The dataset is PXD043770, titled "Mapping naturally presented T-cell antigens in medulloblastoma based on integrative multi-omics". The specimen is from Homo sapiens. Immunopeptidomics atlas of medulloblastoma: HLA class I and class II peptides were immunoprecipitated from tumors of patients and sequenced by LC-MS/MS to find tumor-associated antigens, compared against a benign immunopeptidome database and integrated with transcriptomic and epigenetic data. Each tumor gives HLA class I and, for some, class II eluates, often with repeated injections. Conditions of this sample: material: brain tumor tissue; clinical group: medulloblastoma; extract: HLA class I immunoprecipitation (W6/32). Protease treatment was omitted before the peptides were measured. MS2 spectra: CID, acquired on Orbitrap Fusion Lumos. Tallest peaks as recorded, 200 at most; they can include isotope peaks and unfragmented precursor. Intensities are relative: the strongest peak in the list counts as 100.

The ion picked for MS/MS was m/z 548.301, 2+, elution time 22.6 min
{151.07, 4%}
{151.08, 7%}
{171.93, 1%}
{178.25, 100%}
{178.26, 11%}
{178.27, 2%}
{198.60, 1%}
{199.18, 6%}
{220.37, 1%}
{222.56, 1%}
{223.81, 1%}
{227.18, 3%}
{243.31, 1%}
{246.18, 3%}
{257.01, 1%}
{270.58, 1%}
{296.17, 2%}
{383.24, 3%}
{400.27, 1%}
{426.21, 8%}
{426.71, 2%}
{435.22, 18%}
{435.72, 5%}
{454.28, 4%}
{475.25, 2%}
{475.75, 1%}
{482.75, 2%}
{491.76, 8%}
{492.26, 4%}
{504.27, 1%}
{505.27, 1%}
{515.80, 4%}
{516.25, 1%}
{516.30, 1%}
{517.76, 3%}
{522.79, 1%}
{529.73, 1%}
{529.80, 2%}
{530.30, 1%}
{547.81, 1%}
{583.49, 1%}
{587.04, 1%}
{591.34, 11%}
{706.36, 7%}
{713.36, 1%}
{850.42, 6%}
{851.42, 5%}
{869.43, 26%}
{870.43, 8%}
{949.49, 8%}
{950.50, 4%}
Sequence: ILYDHAHVK
Confidence: 99%
PTMs: none | Calculated monoisotopic mass: 1094.5873 Da | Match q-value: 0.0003 | From protein: Ornithine decarboxylase (ODC1, P11926) | Position in protein: 329-337 | Protein's organism: Homo sapiens | Precursor neutral mass: 1094.587 Da
Ion assignments: [(246.18, "y2"), (383.24, "y3"), (454.28, "y4"), (591.34, "y5"), (296.17, "y5^2+"), (706.36, "y6"), (869.43, "y7"), (435.22, "y7^2+"), (491.76, "y8^2+"), (227.18, "b2"), (505.27, "b4"), (713.36, "b6"), (850.42, "b7"), (949.49, "b8"), (475.25, "b8^2+"), (426.21, "y7-H2O^2+"), (482.75, "y8-H2O^2+"), (199.18, "a2"), (426.71, "y7-H2O^2+ isotope"), (435.72, "y7^2+ isotope"), (475.75, "b8^2+ isotope"), (492.26, "y8^2+ isotope"), (851.42, "b7 isotope"), (870.43, "y7 isotope"), (950.50, "b8 isotope")]